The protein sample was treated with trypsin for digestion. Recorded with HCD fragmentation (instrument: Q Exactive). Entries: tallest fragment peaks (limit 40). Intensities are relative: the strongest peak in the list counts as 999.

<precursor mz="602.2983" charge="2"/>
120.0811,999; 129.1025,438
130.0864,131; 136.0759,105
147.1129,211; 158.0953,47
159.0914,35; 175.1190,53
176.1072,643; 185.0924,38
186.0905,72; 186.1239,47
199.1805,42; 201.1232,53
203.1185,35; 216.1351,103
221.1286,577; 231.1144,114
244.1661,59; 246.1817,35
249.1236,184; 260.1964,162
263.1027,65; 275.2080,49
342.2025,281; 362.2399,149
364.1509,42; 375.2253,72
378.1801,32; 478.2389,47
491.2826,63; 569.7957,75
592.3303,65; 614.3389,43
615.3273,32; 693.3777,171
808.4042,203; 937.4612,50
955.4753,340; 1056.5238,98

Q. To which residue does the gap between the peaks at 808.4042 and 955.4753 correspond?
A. gap=147.0711; residue=phenylalanine (F); residue mass=147.0684

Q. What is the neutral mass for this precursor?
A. Multiplying (m/z − 1.00728) by 2 gives a neutral mass of 1202.582 Da.

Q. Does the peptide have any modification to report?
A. None.

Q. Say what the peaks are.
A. 147.1129 -> y1 +K | 275.2080 -> y2 +K | 362.2399 -> y3 +S | 491.2826 -> y4 +E | 592.3303 -> y5 +T | 693.3777 -> y6 +T | 808.4042 -> y7 +D | 955.4753 -> y8 +F | 478.2389 -> y8^2+ | 1056.5238 -> y9 +T | 249.1236 -> b2 +FT | 129.1025 -> y1-H2O | 130.0864 -> y1-NH3 | 937.4612 -> y8-H2O | 231.1144 -> b2-H2O | 378.1801 -> b3-H2O | 221.1286 -> a2 | 216.1351 -> SK internal | 263.1027 -> FD internal | 364.1509 -> TFD internal | 120.0811 -> imm(F)

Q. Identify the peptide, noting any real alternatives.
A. FTFDTTESKK
ID confidence: confident

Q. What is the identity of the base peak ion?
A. m/z 120.0811 is assigned as imm(F), that is, the immonium ion of phenylalanine.

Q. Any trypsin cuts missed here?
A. No cut occurred after K9, so the count is 1.

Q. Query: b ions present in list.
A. b2.